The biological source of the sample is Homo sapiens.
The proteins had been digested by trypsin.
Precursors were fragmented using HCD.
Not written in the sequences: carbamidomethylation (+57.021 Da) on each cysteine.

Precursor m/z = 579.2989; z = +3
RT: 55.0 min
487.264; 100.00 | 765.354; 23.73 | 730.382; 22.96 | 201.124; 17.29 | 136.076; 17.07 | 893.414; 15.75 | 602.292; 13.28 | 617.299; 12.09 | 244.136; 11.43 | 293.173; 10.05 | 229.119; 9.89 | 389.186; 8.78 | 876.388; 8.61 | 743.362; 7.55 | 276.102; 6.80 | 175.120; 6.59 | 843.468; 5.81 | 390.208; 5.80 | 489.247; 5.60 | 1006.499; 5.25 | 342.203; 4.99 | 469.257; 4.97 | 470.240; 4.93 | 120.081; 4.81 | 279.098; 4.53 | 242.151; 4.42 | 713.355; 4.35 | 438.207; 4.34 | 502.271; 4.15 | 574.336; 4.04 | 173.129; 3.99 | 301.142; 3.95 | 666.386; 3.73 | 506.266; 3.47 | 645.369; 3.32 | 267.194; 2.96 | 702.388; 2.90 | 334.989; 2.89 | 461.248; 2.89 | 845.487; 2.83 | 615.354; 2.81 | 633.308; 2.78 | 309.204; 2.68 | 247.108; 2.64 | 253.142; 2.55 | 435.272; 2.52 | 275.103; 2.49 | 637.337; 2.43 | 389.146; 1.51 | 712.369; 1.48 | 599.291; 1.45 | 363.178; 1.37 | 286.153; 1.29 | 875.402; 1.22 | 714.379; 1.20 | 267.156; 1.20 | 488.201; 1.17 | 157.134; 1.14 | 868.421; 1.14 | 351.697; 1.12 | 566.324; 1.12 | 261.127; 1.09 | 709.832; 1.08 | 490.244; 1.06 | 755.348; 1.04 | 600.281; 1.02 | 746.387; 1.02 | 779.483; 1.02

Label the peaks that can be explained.
487.26 -> y4, 765.35 -> y6, 730.38 -> b6, 201.12 -> a2, 136.08 -> Y immonium, 893.41 -> y7, 602.29 -> y5, 617.30 -> b5, 244.14 -> y4^2, 229.12 -> b2, 389.19 -> int(LM(ox)Q), 876.39 -> y7-NH3, 276.10 -> int(M(ox)Q), 175.12 -> y1, 843.47 -> b7, 390.21 -> y3, 1006.50 -> y8, 342.20 -> b3, 469.26 -> y4-H2O, 470.24 -> y4-NH3, 279.10 -> int(YD), 242.15 -> int(QL), 713.36 -> b6-NH3, 438.21 -> y7-H2O^2, 502.27 -> int(LLM(ox)Q), 666.39 -> b6-CH4SO, 702.39 -> a6, 712.37 -> b6-H2O, 599.29 -> b5-H2O, 286.15 -> y2-NH3, 875.40 -> y7-H2O, 261.13 -> int(LM(ox))

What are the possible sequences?
DLLM(ox)QLLQYDPSQR 90%

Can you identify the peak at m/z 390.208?
The peak at m/z 390.208 comes from y3, that is, the last 3 residues (SQR), charge 1+.

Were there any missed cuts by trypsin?
Missed cleavages: none.

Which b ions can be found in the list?
b2, b3, b5, b6 and b7.